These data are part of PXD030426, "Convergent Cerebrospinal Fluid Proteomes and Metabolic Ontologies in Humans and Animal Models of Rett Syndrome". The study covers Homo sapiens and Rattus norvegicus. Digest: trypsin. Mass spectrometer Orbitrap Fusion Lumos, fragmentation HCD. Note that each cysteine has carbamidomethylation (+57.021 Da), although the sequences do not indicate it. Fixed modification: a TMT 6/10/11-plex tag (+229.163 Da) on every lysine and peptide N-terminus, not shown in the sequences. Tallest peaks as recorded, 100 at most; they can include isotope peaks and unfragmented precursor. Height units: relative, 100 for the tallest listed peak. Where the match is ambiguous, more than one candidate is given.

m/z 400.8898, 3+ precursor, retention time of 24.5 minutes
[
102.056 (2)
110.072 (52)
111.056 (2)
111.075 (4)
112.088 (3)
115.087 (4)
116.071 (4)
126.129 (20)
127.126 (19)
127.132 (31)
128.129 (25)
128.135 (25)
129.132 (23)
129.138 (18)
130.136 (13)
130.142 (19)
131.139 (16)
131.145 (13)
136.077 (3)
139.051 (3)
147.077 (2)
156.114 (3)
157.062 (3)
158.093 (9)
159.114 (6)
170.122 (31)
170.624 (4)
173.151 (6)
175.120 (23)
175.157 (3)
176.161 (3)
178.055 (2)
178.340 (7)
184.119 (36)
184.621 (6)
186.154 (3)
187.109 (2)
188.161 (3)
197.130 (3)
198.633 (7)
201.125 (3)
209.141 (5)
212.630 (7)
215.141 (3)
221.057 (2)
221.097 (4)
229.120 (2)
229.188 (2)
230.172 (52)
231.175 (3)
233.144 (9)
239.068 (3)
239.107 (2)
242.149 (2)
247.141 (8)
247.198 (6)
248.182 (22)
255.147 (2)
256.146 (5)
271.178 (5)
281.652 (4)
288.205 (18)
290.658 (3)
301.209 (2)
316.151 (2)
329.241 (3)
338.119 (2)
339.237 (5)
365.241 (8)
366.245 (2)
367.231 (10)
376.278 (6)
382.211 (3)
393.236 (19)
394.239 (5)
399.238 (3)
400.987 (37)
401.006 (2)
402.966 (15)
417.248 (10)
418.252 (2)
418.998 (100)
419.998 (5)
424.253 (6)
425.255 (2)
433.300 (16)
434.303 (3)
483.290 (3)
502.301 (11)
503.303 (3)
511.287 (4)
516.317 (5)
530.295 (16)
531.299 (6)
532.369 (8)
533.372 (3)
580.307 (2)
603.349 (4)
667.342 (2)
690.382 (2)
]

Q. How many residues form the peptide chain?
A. It contains 9 residues.

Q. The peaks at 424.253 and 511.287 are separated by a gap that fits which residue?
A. Peak-to-peak difference 87.034; matches serine (S), residue mass 87.032.

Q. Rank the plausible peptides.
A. HGSSSVELR (near certain, 99%)

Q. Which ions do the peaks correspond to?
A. E immonium 102.06, H immonium 110.07, H immonium isotope 111.08, R-NH3 immonium 112.09, reporter 126.13, reporter 127.13, reporter 127.13, reporter 128.13, reporter 128.14, reporter 129.13, reporter 129.14, reporter 130.14, reporter 130.14, reporter 131.14, reporter 131.15, y1-NH3 158.09, y1 175.12, b1^2+ 184.12, b1^2+ isotope 184.62, b2^2+ 212.63, cleaved tag 230.17, cleaved tag isotope 231.18, b3-H2O^2+ 247.14, b3^2+ 256.15, y2-NH3 271.18, y2 288.21, b4-H2O^2+ 290.66, internal-SVE 316.15, a1 339.24, b1 367.23, y3-H2O 399.24, y3 417.25, y3 isotope 418.25, b2 424.25, b2 isotope 425.26, a3 483.29, b3 511.29, y4 516.32, b4-H2O 580.31, y5 603.35, b5-H2O 667.34, y6 690.38